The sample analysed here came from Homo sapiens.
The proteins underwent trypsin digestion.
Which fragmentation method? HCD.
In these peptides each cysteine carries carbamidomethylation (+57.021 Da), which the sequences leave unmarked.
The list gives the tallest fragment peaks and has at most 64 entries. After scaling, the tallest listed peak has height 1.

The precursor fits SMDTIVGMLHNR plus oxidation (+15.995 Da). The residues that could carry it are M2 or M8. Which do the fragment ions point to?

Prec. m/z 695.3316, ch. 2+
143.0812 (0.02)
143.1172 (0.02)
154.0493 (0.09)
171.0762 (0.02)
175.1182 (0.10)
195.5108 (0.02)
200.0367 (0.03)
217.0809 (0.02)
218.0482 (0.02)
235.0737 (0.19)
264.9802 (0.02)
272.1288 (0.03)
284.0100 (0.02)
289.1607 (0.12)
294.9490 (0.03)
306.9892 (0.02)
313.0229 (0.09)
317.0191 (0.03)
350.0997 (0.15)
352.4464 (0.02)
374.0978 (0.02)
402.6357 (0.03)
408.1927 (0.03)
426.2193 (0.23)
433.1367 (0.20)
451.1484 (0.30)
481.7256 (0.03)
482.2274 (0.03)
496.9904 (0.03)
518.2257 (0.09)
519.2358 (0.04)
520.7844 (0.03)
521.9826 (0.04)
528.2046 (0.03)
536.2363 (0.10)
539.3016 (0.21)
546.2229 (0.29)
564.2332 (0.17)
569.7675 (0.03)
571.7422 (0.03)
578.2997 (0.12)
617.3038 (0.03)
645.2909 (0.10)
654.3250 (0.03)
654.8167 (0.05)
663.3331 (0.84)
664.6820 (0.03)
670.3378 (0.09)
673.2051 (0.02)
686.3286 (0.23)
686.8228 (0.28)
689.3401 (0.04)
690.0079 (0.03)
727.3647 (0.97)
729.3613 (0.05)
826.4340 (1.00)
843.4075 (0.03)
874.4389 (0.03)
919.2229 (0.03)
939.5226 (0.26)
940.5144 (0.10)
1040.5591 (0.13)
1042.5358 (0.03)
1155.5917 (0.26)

With the modification at M2, the peptide reads SM(+15.99)DTIVGMLHNR. With the modification on M2 there is a fit to b4 at 451.1484, y6 at 727.3647 and y7 at 826.4340; with it on M8 there is not.

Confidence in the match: 99%
Identified fragments: 826.4340 = y7; 727.3647 = y6; 663.3331 = parent-CH4SO++; 451.1484 = b4; 546.2229 = b5-H2O; 686.8228 = parent-NH3++; 1155.5917 = y10; 939.5226 = y8; 686.3286 = parent-H2O++; 426.2193 = y3; 539.3016 = y4; 433.1367 = b4-H2O; 235.0737 = b2; 564.2332 = b5; 350.0997 = b3; 1040.5591 = y9; 289.1607 = y2; 578.2997 = y10++; 645.2909 = b6-H2O; 536.2363 = a5; 175.1182 = y1; 670.3378 = y5; 520.7844 = y9++; 217.0809 = internal DT; 171.0762 = b2-CH4SO